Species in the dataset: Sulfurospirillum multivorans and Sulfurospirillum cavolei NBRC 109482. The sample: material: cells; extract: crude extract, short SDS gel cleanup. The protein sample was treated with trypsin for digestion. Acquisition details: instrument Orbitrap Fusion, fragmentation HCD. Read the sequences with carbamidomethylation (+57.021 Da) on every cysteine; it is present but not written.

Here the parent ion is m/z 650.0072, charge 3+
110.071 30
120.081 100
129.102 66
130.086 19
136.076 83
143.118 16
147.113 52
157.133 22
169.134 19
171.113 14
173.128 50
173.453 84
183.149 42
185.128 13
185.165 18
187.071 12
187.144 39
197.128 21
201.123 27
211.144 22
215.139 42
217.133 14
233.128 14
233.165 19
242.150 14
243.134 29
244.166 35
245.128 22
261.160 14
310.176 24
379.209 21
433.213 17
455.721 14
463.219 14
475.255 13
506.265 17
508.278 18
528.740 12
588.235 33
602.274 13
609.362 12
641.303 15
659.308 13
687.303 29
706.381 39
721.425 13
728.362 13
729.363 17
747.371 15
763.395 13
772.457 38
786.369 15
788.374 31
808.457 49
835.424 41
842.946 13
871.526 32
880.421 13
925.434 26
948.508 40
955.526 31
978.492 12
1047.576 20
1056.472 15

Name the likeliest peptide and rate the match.
1. LTPEVM(ox)DVVLESIDLMK 0.99

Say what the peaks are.
y1-H2O at 129.102, y1-NH3 at 130.086, y1 at 147.113, a2 at 187.144, b2-H2O at 197.128, b2 at 215.139, y5++ at 310.176, y4 at 506.265, PEVM(ox)D internal at 588.235, PEVM(ox)DV internal at 687.303, y6 at 706.381, y7 at 835.424, y8 at 948.508, y9 at 1047.576

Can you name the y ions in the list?
y1, y4, y5, y6, y7, y8 and y9.